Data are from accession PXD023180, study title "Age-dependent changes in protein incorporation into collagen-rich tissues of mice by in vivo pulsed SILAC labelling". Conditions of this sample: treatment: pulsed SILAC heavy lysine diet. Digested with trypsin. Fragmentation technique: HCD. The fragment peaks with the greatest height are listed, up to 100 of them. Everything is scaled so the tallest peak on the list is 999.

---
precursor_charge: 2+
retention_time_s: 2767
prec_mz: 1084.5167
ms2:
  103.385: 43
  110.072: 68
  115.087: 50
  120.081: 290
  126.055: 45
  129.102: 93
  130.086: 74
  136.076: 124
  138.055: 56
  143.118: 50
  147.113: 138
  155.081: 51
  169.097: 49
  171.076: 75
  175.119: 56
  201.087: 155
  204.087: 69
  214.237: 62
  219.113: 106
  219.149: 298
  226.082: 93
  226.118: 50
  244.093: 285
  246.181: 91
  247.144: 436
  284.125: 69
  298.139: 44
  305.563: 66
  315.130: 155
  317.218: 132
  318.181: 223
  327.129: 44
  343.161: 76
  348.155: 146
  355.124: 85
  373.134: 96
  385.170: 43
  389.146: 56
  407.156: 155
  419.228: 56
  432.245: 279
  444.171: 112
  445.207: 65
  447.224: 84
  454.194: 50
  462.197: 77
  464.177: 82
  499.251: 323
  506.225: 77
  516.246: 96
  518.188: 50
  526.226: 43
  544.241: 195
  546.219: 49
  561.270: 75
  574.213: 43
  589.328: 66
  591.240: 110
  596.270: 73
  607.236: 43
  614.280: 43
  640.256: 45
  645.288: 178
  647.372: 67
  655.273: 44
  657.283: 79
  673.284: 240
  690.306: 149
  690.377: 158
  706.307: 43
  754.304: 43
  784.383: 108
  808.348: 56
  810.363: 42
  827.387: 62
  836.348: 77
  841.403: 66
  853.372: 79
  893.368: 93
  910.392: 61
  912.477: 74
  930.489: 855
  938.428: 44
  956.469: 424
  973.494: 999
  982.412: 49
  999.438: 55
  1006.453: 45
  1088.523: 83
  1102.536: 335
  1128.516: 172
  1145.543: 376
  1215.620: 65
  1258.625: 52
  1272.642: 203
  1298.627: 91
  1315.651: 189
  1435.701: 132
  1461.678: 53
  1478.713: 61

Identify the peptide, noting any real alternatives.
1. VFAENEYGIGDPGETR[Deamidated]DAVK (high)

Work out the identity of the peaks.
F immonium at 120.08, y1-H2O at 129.10, y1-NH3 at 130.09, Y immonium at 136.08, y1 at 147.11, internal-PG at 155.08, internal-AE at 201.09, internal-FA at 219.11, a2 at 219.15, internal-EN-H2O at 226.08, internal-EN at 244.09, y2 at 246.18, b2 at 247.14, internal-PGE at 284.13, internal-AEN at 315.13, y3 at 317.22, b3 at 318.18, internal-GDPG at 327.13, internal-GIGD at 343.16, internal-FAE at 348.16, internal-ENE-H2O at 355.12, internal-ENE at 373.13, internal-PGET at 385.17, internal-NEY-H2O at 389.15, internal-NEY at 407.16, a4 at 419.23, y4 at 432.25, internal-AENE at 444.17, internal-GETR[Deamidated] at 445.21, b4 at 447.22, internal-FAEN at 462.20, internal-NEYG at 464.18, b5-NH3 at 544.24, b5 at 561.27, y5 at 589.33, internal-PGETR[Deamidated]D at 657.28, b6-NH3 at 673.28, b6 at 690.31, y6 at 690.38, b7-NH3 at 836.35, b7 at 853.37, b8-NH3 at 893.37, b8 at 910.39, y9-NH3 at 956.47, y9 at 973.49, b9-NH3 at 1006.45, y10 at 1088.52, y11-NH3 at 1128.52, y11 at 1145.54, y12 at 1258.63, y13-NH3 at 1298.63, y13 at 1315.65, y14-NH3 at 1461.68, y14 at 1478.71